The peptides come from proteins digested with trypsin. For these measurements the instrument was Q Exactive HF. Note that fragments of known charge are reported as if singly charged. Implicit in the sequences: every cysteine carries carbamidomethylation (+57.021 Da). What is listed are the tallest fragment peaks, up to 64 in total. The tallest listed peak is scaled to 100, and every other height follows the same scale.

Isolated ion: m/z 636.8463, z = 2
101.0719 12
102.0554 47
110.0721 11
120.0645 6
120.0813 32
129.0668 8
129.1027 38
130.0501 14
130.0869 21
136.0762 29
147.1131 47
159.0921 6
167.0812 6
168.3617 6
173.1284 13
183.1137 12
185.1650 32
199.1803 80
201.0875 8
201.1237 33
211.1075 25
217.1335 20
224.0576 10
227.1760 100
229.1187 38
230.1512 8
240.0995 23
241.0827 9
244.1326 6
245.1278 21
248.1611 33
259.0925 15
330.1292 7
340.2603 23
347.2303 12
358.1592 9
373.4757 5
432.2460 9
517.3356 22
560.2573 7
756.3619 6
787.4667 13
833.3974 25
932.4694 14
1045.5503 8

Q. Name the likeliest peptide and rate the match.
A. (fo)-TVEQGNVGLVTK [85%]

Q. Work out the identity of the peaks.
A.
101.0719  Q immonium
102.0554  a_1
129.1027  y_1-18
130.0501  b_1
130.0869  y_1-17
147.1131  y_1
201.1237  a_2
211.1075  b_2-18
229.1187  b_2
230.1512  y_2-18
248.1611  y_2
347.2303  y_3
358.1592  b_3
517.3356  y_5
787.4667  y_8

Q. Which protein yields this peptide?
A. Band 7 domain-containing protein (SMACR_08263, A0A8S8ZQP6), residues 99 to 110.

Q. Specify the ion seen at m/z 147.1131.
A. That peak, m/z 147.1131, is y_1: the last residue (K), charge 1+.

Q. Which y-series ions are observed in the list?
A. y1, y2, y3, y5 and y8.

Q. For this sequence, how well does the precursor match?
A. The theoretical m/z is 636.8433, which gives an error of +4.6 ppm.